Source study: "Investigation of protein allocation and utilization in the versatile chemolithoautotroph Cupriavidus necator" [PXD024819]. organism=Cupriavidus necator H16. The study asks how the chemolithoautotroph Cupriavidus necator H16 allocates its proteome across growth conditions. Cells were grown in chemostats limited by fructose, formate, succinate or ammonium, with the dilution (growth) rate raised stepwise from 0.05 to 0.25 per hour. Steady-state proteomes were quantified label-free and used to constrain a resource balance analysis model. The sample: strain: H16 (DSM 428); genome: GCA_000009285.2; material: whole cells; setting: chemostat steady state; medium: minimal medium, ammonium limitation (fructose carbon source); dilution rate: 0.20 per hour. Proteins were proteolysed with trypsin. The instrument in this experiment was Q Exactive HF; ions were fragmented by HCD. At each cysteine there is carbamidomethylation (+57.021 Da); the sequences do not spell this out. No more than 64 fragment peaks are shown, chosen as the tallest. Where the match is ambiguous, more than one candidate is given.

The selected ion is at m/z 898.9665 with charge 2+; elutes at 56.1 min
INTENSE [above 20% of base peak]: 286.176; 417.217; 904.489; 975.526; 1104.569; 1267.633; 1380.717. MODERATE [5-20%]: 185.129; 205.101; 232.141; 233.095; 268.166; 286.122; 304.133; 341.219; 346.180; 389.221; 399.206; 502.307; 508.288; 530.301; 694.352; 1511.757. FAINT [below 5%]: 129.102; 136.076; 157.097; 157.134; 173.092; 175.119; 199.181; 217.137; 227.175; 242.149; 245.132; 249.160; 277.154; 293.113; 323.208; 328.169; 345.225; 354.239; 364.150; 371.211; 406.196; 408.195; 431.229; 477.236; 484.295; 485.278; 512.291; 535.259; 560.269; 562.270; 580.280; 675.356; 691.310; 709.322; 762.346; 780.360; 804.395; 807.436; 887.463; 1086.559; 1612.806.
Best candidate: IATMIYEAPLGEYIGR
Est. probability: 0.99
PTMs: none
Precursor mass error: +0.3 ppm
Explained intensity: 91%
Backbone bonds with an ion: 13 of 15
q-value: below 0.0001
Source protein: Cyclic nucleotide-binding domain-containing protein (hoxI, Q79IN9)
Organism: Cupriavidus necator
Neutral mass: 1795.918 Da
Explained peaks: 1267.633 y11 | 904.489 y8 | 975.526 y9 | 1104.569 y10 | 286.176 b3 | 1380.717 y12 | 417.217 b4 | 268.166 b3-H2O | 399.206 b4-H2O | 233.095 internal TM | 185.129 b2 | 389.221 a4 | 346.180 internal TMI | 286.122 internal ATM-H2O | 694.352 y6 | 1511.757 y13 | 304.133 internal ATM | 508.288 y4 | 530.301 b5 | 232.141 y2 | 502.307 a5 | 205.101 internal TM-CO | 512.291 b5-H2O | 136.076 immonium Y | 364.150 internal YEA | 175.119 y1 | 1612.806 y14 | 217.137 internal MI-CO | 245.132 internal MI | 277.154 internal IY | 157.134 a2 | 1086.559 y10-H2O | 807.436 y7 | 887.463 y8-NH3 | 293.113 internal YE | 675.356 b6-H2O | 406.196 internal IYE | 173.092 internal AT | 804.395 b7-H2O | 345.225 y3 | 249.160 internal IY-CO | 328.169 internal TMI-H2O | 560.269 internal PLGEY | 477.236 internal IYEA | 408.195 internal MIY